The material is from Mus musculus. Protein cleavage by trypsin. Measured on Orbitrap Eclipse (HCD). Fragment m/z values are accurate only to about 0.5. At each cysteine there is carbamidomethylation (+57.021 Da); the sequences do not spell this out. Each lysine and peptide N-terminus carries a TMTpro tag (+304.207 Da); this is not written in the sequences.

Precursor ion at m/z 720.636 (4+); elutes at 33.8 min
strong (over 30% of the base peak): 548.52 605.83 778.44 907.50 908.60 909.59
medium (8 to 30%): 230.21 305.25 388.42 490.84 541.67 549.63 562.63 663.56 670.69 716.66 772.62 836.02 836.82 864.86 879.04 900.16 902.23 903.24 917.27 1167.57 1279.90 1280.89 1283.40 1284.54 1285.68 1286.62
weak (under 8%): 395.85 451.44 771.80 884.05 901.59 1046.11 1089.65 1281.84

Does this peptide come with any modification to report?
None to report.

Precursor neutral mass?
Subtract 1.00728 from the m/z and multiply the result by 4: 2878.515 Da.

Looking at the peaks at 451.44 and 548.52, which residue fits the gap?
The gap comes to 97.08. The residue that fits is proline (P), residue mass 97.05.

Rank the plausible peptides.
ERAEGFESESEDGATKPK [0.99]

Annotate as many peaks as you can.
395.85 [b4++]; 451.44 [y1]; 490.84 [y3++]; 541.67 [y4++]; 548.52 [y2]; 549.63 [y2 iso1]; 562.63 [b7++]; 605.83 [b8++]; 670.69 [b9++]; 778.44 [b11++]; 864.86 [b13++]; 879.04 [y11++]; 900.16 [b14++]

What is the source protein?
Ankyrin-2 (Ank2, Q8C8R3), residues 3372 to 3389.

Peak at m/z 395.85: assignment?
Ion: b4++. m/z: 395.85. Corresponds to the first 4 residues (ERAE), charge 2+.

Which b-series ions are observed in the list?
b4, b7, b8, b9, b11, b13 and b14.